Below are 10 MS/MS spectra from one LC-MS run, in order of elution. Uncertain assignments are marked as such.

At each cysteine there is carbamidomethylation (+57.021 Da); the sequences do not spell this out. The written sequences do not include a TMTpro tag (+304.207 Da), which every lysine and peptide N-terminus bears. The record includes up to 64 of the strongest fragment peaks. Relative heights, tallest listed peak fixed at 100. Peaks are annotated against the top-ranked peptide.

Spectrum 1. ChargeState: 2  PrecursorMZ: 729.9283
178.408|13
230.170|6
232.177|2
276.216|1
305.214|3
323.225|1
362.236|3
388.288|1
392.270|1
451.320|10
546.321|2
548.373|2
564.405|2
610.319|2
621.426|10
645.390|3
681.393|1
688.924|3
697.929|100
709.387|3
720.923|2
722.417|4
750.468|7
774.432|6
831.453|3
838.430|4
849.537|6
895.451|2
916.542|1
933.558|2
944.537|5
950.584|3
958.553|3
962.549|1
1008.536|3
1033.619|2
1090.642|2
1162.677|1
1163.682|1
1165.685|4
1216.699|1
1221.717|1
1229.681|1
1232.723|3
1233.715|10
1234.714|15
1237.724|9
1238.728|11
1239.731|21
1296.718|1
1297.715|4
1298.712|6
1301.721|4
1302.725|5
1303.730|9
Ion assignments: {"305.214": "tag ion", "362.236": "b1", "451.320": "y1", "546.321": "b3-CH4SO", "564.405": "y2", "610.319": "b3", "621.426": "y3", "645.390": "b4-CH4SO", "681.393": "a4", "697.929": "precursor-CH4SO^2", "709.387": "b4", "720.923": "precursor-H2O^2", "750.468": "y4", "774.432": "b5-CH4SO", "831.453": "b6-CH4SO", "838.430": "b5", "849.537": "y5", "895.451": "b6", "933.558": "y6-NH3", "944.537": "b7-CH4SO", "950.584": "y6", "1008.536": "b7", "1033.619": "y7-CH4SO"}
Call: GM[Oxidation]TVEGLK - 99%
Mods: oxidation on M2
Share of listed intensity explained: 55%
Organism: Homo sapiens

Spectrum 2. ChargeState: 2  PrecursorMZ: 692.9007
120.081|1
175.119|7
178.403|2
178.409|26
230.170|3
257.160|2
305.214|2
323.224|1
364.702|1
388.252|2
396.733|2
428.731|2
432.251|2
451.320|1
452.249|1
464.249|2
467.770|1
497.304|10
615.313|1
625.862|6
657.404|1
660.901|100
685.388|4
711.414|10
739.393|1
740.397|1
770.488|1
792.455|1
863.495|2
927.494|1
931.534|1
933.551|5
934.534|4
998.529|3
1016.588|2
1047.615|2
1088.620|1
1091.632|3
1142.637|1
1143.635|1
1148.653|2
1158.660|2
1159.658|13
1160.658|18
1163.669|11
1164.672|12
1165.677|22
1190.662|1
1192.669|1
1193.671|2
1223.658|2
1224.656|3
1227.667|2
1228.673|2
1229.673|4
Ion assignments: {"175.119": "y1", "257.160": "y2-NH3", "305.214": "tag ion", "452.249": "b1", "615.313": "b2", "657.404": "y6", "660.901": "precursor-CH4SO^2", "770.488": "y7", "792.455": "b4-CH4SO", "863.495": "b5-CH4SO", "927.494": "b5", "933.551": "y8", "934.534": "b6-CH4SO", "998.529": "b6", "1047.615": "b7-CH4SO", "1192.669": "b8-H2O", "1193.671": "b8-H2O iso1"}
Call: M[Oxidation]YLQAAIVR - 90%
Mods: oxidation on M1
Share of listed intensity explained: 43%
Organism: Homo sapiens

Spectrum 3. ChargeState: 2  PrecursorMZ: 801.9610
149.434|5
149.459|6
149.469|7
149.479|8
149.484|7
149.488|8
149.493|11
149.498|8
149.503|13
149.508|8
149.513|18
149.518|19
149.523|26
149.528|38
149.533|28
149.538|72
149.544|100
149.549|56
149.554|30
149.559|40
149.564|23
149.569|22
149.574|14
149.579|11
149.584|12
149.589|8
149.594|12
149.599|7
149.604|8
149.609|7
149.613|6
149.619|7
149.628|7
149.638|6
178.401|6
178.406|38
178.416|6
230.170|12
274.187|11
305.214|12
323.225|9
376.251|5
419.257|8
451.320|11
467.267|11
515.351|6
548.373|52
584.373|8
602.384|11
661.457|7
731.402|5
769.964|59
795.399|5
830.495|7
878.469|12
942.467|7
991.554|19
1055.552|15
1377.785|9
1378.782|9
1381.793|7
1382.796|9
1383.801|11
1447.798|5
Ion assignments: {"305.214": "tag ion", "419.257": "b1", "451.320": "y1", "548.373": "y2", "661.457": "y3", "731.402": "b5-CH4SO", "769.964": "precursor-CH4SO^2", "795.399": "b5", "878.469": "b6-CH4SO", "942.467": "b6", "991.554": "b7-CH4SO", "1055.552": "b7"}
Call: NAM[Oxidation]ASFLPK - 90%
Mods: oxidation on M3
Share of listed intensity explained: 20%
Organism: Homo sapiens

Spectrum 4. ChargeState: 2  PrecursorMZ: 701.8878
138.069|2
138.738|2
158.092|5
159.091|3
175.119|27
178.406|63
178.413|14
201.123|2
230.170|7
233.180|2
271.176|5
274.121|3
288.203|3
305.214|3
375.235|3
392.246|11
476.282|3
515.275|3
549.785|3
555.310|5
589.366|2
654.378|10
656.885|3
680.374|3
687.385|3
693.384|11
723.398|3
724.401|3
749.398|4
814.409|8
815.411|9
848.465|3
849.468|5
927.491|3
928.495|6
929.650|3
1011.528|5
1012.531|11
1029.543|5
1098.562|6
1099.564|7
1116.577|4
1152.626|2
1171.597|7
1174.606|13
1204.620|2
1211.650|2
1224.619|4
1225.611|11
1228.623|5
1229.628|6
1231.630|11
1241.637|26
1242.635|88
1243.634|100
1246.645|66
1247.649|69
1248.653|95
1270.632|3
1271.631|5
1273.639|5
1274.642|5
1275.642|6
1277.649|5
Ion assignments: {"158.092": "y1-NH3", "175.119": "y1", "271.176": "y2-NH3", "288.203": "y2", "305.214": "tag ion", "375.235": "y3", "392.246": "b1", "476.282": "y4", "555.310": "b2", "589.366": "y5", "654.378": "b3", "749.398": "y6", "814.409": "b4", "848.465": "y7", "927.491": "b5", "1011.528": "y8"}
Call: SYVCLTSLR - 90%
Mods: only the fixed ones
Share of listed intensity explained: 12%
Organism: Homo sapiens

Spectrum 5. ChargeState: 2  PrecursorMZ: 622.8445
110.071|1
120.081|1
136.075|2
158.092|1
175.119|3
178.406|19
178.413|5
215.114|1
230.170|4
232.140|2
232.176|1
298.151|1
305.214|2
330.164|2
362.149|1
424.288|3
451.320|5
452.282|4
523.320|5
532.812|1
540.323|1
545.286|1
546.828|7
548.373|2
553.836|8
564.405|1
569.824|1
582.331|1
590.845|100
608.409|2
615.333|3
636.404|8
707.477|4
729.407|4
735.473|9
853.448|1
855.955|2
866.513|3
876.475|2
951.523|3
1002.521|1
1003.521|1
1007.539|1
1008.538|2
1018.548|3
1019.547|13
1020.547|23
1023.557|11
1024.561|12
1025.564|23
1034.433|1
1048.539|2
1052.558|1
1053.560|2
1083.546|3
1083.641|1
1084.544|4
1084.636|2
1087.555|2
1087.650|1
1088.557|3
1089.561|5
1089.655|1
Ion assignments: {"120.081": "imm F", "158.092": "y1-NH3", "175.119": "y1", "215.114": "y2-NH3", "232.140": "y2", "305.214": "tag ion", "362.149": "y3-NH3", "424.288": "a1", "452.282": "b1", "523.320": "b2", "545.286": "y5-CH4SO", "590.845": "precursor-CH4SO^2", "608.409": "a3", "636.404": "b3", "707.477": "a4", "729.407": "y7-CH4SO", "735.473": "b4", "866.513": "b5", "1052.558": "b7-H2O"}
Call: FAIVMM[Oxidation]GR - 90%
Mods: oxidation on M6
Share of listed intensity explained: 45%
Organism: Homo sapiens

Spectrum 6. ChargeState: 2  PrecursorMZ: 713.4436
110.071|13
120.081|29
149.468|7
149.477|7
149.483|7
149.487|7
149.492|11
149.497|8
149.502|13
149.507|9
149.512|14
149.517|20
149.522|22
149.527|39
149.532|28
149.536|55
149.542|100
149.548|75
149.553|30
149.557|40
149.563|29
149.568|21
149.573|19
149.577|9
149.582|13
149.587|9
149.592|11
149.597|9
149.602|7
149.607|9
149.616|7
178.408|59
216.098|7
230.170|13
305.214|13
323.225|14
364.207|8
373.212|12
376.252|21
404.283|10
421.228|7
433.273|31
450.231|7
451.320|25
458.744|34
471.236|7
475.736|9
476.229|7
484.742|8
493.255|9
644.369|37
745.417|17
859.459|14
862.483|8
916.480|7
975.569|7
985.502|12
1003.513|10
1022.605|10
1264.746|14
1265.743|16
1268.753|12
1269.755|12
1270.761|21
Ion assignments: {"305.214": "tag ion", "404.283": "b1", "451.320": "y1", "862.483": "b5", "975.569": "b6", "1022.605": "y6"}
Call: VSLEELK - 50%; VDLETLK - 5%
The fragments do not clearly separate these candidates.

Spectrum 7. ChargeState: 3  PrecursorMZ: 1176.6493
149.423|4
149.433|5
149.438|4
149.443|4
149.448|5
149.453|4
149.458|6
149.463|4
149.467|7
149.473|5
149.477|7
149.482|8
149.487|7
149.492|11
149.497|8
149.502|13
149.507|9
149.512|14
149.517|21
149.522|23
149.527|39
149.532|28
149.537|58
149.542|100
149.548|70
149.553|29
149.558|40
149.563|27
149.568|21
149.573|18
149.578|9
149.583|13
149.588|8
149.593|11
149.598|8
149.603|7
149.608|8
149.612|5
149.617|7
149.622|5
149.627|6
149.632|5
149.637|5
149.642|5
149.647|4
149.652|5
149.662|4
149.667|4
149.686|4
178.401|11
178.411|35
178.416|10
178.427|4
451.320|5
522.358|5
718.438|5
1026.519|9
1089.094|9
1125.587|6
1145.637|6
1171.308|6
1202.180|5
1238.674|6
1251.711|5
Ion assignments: {"451.320": "y1", "522.358": "y2", "718.438": "b7^2", "1026.519": "y6", "1089.094": "b13^2", "1125.587": "y7", "1145.637": "b14^2", "1202.180": "b15^2", "1238.674": "y8", "1251.711": "b16^2"}
Call: RPACTLKPECVQQLLVCSQEAK - 90%
Mods: only the fixed ones
Share of listed intensity explained: 7%
Organism: Homo sapiens

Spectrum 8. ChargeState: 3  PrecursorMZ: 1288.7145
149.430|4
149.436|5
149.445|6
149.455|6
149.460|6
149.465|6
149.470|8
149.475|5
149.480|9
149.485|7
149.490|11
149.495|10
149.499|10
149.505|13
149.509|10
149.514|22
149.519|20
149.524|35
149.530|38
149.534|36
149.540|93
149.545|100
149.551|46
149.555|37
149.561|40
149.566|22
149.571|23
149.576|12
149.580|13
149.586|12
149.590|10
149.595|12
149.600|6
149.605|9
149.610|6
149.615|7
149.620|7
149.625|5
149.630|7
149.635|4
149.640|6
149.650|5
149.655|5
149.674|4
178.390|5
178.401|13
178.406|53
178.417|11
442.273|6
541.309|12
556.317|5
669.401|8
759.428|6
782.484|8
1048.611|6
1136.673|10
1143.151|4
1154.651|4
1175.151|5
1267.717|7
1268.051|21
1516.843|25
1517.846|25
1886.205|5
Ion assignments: {"442.273": "b1", "541.309": "y5", "556.317": "b2", "669.401": "b3", "782.484": "b4", "1048.611": "y13^2", "1136.673": "y7", "1154.651": "y15^2", "1516.843": "y11", "1517.846": "y11 iso1"}
Call: HNLITEM[Oxidation]VALNPDFKPPADYKPPATR - 90%
Mods: oxidation on M7
Share of listed intensity explained: 11%
Organism: Homo sapiens

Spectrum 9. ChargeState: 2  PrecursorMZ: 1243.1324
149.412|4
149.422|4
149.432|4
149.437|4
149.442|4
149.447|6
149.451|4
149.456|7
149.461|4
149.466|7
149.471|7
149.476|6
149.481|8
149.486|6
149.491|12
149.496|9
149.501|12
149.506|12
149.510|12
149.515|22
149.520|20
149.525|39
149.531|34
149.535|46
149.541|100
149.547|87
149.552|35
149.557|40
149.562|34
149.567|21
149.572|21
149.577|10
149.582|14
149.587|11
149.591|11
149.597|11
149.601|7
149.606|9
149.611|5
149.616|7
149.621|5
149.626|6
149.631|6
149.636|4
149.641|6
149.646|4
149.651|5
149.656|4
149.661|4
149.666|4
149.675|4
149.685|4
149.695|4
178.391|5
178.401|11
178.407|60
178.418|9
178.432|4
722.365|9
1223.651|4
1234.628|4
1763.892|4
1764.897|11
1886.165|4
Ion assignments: {"722.365": "b5", "1234.628": "precursor-NH3^2", "1763.892": "y16"}
Call: SGSADGEQNLCLSVLSSTSLR - 60%

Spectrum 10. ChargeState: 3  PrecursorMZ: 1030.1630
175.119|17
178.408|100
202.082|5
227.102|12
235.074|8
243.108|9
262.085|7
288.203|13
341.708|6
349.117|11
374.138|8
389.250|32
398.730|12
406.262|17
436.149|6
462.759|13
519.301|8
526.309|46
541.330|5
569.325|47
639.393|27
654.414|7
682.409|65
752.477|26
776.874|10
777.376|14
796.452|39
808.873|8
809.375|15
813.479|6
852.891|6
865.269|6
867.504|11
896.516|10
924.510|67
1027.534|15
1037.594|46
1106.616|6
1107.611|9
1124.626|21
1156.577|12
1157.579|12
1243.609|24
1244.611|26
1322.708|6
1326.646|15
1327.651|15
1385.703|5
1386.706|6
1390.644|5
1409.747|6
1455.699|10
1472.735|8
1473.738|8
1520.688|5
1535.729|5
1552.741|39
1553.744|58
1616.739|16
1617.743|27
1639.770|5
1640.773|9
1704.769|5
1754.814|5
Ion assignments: {"175.119": "y1", "202.082": "internal-NS", "227.102": "internal-PE", "235.074": "internal-SM[Oxidation]", "243.108": "internal-NQ", "262.085": "internal-M[Oxidation]N", "288.203": "y2", "349.117": "internal-SM[Oxidation]N", "374.138": "internal-PEM[Oxidation]", "389.250": "y3", "406.262": "b1", "436.149": "internal-SM[Oxidation]NS", "526.309": "y4", "541.330": "a2", "569.325": "b2", "639.393": "y5", "654.414": "a3", "682.409": "b3", "752.477": "y6", "776.874": "y13-CH4SO^2", "777.376": "y13-CH4SO^2 iso1", "796.452": "b4", "808.873": "y13^2", "809.375": "y13^2 iso1", "867.504": "y7", "896.516": "a5", "924.510": "b5", "1027.534": "y8", "1037.594": "b6", "1106.616": "b7-H2O", "1124.626": "b7", "1156.577": "y9", "1157.579": "y9 iso1", "1243.609": "y10", "1244.611": "y10 iso1", "1326.646": "y11-CH4SO", "1327.651": "y11-CH4SO iso1", "1385.703": "b9", "1386.706": "b9 iso1", "1390.644": "y11", "1455.699": "b10-NH3", "1472.735": "b10", "1473.738": "b10 iso1", "1552.741": "y13-CH4SO", "1553.744": "y13-CH4SO iso1", "1616.739": "y13", "1617.743": "y13 iso1", "1639.770": "y14-CH4SO", "1640.773": "y14-CH4SO iso1"}
Call: TYINQLSM[Oxidation]NSPEM[Oxidation]SECDILHTLR - 99%
Mods: oxidation on M8 and oxidation on M13
Share of listed intensity explained: 82%
Organism: Homo sapiens

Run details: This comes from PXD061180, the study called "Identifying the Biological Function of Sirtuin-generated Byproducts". Sample origin: Homo sapiens. Sample conditions: strain: HCT116; material: cell lysate; extract: soluble fraction after 48-58 °C heat gradient; multiplexed treatments: water control, O-acetyl-ADP-ribose, ADP-ribose, nicotinamide, NAD, AMP (1 mM each). Proteolysis was carried out with trypsin. The fragmentation method was HCD, and the measurements were made on Orbitrap Fusion Lumos.